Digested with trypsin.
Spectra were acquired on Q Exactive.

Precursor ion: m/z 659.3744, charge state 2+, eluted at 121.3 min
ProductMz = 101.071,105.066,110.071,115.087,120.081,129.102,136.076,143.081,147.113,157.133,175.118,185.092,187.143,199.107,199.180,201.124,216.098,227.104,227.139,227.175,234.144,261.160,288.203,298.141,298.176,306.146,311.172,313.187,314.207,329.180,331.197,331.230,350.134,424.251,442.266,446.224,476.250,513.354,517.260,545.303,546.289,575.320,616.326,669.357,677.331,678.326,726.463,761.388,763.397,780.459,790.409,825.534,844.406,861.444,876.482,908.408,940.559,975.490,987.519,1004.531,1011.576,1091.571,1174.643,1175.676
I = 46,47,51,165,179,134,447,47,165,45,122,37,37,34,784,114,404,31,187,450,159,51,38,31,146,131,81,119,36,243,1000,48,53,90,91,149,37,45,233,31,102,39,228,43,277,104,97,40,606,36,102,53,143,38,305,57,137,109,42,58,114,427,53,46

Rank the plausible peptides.
LLSQIFVADPSK (confidence 99%)

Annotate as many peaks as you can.
101.071 -> Imm-Q, 120.081 -> Imm-F, 129.102 -> y1-H2O, 147.113 -> y1, 185.092 -> PS internal, 199.180 -> a2, 201.124 -> LS internal, 216.098 -> SQ internal, 227.175 -> b2, 234.144 -> y2, 261.160 -> IF internal, 311.172 -> LSQ-H2O internal, 313.187 -> y3-H2O, 314.207 -> b3, 329.180 -> LSQ internal, 331.197 -> y3, 424.251 -> b4-H2O, 442.266 -> b4, 446.224 -> y4, 476.250 -> SQIF internal, 517.260 -> y5, 546.289 -> y10^2, 616.326 -> y6, 763.397 -> y7, 876.482 -> y8, 987.519 -> y9-NH3, 1004.531 -> y9, 1091.571 -> y10

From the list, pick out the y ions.
y1, y2, y3, y4, y5, y6, y7, y8, y9 and y10.

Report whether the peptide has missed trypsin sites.
No.

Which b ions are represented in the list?
b2, b3 and b4.

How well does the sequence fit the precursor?
Compared with the calculated m/z (659.3743), the error amounts to +0.2 ppm.